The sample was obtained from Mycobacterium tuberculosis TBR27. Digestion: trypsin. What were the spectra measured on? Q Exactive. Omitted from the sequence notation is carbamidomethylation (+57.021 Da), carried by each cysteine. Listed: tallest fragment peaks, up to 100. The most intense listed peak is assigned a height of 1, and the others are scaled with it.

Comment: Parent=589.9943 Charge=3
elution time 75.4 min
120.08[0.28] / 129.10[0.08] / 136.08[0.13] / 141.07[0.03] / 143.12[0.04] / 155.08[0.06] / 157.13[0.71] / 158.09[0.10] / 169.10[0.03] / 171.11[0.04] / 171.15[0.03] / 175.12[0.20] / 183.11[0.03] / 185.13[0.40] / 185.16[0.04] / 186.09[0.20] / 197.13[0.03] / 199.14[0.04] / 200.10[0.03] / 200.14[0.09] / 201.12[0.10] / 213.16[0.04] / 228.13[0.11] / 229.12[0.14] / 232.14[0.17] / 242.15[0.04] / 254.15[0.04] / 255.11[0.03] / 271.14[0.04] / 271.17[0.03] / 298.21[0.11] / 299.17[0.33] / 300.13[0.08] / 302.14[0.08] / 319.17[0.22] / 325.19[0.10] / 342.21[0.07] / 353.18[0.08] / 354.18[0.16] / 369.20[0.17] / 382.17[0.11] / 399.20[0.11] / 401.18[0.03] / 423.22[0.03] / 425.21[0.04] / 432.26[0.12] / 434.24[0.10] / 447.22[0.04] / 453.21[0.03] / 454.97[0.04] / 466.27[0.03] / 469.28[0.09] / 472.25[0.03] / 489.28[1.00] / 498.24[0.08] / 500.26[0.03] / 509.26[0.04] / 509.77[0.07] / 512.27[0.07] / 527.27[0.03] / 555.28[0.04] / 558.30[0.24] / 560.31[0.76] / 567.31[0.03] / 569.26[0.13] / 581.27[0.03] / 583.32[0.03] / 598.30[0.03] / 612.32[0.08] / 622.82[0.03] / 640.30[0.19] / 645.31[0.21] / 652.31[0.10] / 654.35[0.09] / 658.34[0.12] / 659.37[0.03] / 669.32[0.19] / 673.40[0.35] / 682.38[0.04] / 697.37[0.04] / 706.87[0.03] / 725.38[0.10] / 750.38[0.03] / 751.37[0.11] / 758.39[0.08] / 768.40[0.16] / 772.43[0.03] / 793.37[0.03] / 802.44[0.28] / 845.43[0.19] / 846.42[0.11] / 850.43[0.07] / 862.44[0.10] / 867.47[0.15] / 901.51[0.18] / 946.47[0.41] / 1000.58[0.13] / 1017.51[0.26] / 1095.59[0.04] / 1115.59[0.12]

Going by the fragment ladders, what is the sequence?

The neutral mass is 1766.961 Da for the 3+ precursor at m/z 589.9943.

y ladder (C-terminus first), start = water + proton (19.018):
y1 175.12: +156.10 = R
y2 232.14: +57.02 = G
y3 319.17: +87.03 = S
y4 432.26: +113.09 = L/I
y5 489.28: +57.02 = G
y6 560.31: +71.03 = A
y7 673.40: +113.09 = L/I
y8 802.44: +129.04 = E
y9 901.51: +99.07 = V
y10 1000.58: +99.07 = V
Mass difference, last y ion to MH+: 767.39 = a gap, left open

b ions, from the N-terminus, starting at a proton (1.007):
b? 186.09: +185.08 = a gap that may be A + N, or G + Q (this step gives no order)
b? 300.13: +114.04 = N
b? 399.20: +99.07 = V
b? 598.30: +199.10 = a gap that may be A + Q (this step gives no order)
b? 669.32: +71.02 = A
b? 768.40: +99.08 = V
b? 867.47: +99.07 = V
b? 1095.59: +228.12 = a gap that may be D + L/I, or E + V (this step gives no order)

Together the steps give <185.08>NV<199.10>AVVVELAGLSGR, with each open stretch written as its mass. Leu and Ile weigh the same, so both are written L.

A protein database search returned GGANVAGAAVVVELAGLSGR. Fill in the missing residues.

Gap 185.08 -> GGA (185.080)
Gap 199.10 -> AGA (199.096)
Whole peptide: calculated 1766.964 Da, measured 1766.961.

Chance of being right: 0.99
Fragment assignments: 175.12 y1, 232.14 y2, 319.17 y3, 432.26 y4, 489.28 y5, 560.31 y6, 673.40 y7, 802.44 y8, 901.51 y9, 1000.58 y10, 186.09 b3, 300.13 b4, 399.20 b5, 598.30 b8, 669.32 b9, 768.40 b10, 867.47 b11, 1095.59 b13, 302.14 y3-NH3, 472.25 y5-NH3, 382.17 b5-NH3, 453.21 b6-NH3, 581.27 b8-NH3, 652.31 b9-NH3, 750.38 b10-H2O, 751.37 b10-NH3, 850.43 b11-NH3, 158.09 a3, 143.12 int. VA-CO, 157.13 int. LA-CO, 171.11 int. VA, 171.15 int. VV-CO, 183.11 int. LS-H2O, 185.13 int. LA, 199.14 int. VV, 200.10 int. AGA, 201.12 int. LS, 228.13 int. VAG, 229.12 int. VE, 242.15 int. AAV, 271.14 int. AGAA, 298.21 int. VVV, 299.17 int. VAGA